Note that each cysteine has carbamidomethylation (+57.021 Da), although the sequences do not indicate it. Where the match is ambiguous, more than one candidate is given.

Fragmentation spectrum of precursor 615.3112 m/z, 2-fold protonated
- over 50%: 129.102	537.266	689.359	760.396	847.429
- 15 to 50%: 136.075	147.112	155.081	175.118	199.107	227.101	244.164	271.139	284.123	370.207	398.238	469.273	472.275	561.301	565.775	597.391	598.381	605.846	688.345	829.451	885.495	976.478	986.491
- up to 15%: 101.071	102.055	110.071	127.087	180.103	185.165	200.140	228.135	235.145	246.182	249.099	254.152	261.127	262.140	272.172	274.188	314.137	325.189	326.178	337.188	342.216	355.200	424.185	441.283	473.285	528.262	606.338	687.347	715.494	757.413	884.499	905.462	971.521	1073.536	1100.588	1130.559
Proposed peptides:
1. VGPESAGAYPGPK, firm, 99%
Explained intensity: 53%
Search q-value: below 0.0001
Measured neutral mass: 1228.608 Da
Annotated peaks: y_1 147.112, y_2 244.164, y_4 398.238, y_5 561.301, y_7 689.359, y_8 760.396, y_9 847.429, y_10 976.478, y_11++ 537.266, y_12++ 565.775, b_3 254.152, y_11-H2O++ 528.262, a_2 129.102, int. GP-CO 127.087, int. GP 155.081, int. PE-CO 199.107, int. PE 227.101, int. GPE 284.123, E immonium 102.055, Y immonium 136.075

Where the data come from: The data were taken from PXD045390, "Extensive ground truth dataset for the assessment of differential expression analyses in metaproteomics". FASP (pure cultures, matrix 1) or S-Trap (matrices 2, 3) lysis and tryptic digestion, C18 desalting; peptides mixed at defined ratios; 1 µg on 75 cm C18 nanoLC, 140 min gradient, Orbitrap Exploris 480 DDA top15. Protease for the digest: trypsin. Run on Orbitrap Exploris 480, fragmented with HCD.